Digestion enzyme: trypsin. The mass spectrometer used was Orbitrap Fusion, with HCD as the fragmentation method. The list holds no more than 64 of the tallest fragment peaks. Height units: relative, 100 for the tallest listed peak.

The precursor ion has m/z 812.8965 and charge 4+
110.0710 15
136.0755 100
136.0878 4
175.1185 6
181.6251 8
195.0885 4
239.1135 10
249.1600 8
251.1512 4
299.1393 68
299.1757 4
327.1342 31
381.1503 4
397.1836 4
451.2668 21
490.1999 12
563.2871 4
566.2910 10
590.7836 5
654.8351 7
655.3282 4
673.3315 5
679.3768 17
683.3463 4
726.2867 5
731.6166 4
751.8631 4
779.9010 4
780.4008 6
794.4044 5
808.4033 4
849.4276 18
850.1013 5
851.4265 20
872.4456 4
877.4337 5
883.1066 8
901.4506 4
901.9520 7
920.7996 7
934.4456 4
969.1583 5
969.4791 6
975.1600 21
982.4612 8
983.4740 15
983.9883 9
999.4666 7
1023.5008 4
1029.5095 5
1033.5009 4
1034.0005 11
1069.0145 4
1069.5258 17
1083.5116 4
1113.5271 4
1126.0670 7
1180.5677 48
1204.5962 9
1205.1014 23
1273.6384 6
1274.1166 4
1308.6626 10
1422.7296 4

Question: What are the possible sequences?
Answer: YYYITHGTIATYNEHLKPTMGDIDLYR
Confidence in the match: very strong, 99%

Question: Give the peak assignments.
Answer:
y1: 175.1185
y3: 451.2668
y4: 566.2910
y5: 679.3768
y6: 794.4044
y7: 851.4265
y8: 982.4612
y9: 1083.5116
y10: 1180.5677
y10++: 590.7836
y11: 1308.6626
y11++: 654.8351
y13++: 779.9010
y14+++: 563.2871
y15++: 901.4506
y17++: 1033.5009
y18++: 1069.0145
y21++: 1204.5962
b2: 327.1342
b3: 490.1999
b8: 999.4666
a2: 299.1393
p-H2O++++: 808.4033
internal HG: 195.0885
internal TH: 239.1135
internal HL: 251.1512
internal NEH: 381.1503
internal THGT: 397.1836
imm H: 110.0710
imm Y: 136.0755
y13++ 13C: 780.4008
y15++ 13C: 901.9520
y21++ 13C: 1205.1014

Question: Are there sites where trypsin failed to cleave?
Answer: Zero.